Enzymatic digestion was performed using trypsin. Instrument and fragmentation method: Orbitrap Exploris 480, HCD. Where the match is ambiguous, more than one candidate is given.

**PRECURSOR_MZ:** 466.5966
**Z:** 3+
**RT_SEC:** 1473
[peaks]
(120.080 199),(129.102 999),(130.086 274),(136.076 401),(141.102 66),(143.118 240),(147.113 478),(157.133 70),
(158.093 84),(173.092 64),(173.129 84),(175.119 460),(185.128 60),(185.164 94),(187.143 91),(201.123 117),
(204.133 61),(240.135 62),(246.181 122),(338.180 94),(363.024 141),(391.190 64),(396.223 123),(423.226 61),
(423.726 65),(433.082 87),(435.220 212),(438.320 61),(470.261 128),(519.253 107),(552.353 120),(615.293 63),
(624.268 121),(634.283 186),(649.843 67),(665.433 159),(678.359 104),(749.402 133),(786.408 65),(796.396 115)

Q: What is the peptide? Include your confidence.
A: KPQVVLVDQSER
ID confidence: 0.99
Could also be: none

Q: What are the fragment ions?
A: {"y1-NH3": 158.093, "y1": 175.119, "y3": 391.190, "y7(2+)": 423.726, "y4": 519.253, "b5": 552.353, "y5": 634.283, "b6": 665.433}

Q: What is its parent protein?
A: Alternative NAD(P)H-ubiquinone oxidoreductase C1, chloroplastic/mitochondrial (NDC1, Q8GXR9), residues 109 to 120; it is shared, with other genes numbering 1.

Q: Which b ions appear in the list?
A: b5 and b6.